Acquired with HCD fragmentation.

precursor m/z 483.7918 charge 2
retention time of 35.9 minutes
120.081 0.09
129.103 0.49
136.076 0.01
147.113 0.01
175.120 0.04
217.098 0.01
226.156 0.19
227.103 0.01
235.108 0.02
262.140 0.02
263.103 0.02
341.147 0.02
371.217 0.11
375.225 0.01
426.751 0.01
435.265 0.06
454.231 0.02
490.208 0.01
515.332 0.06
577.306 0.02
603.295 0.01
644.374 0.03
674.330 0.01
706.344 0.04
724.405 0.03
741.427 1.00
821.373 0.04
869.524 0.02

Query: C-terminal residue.
R (arginine).

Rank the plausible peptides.
PKPENLLR (confidence 99%)

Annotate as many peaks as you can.
175.120  y(1)
226.156  b(2)
227.103  int(PE)
341.147  int(PEN)
371.217  y(6)++
426.751  y(7)-NH3++
435.265  y(7)++
454.231  int(PENL)
515.332  y(4)
644.374  y(5)
724.405  y(6)-NH3
741.427  y(6)
869.524  y(7)

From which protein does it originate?
Carbohydrate sulfotransferase 12 (CHST12, Q9NRB3), residues 406 to 413.

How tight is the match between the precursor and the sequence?
The calculated value is m/z 483.7902, and the resulting error is +3.3 ppm.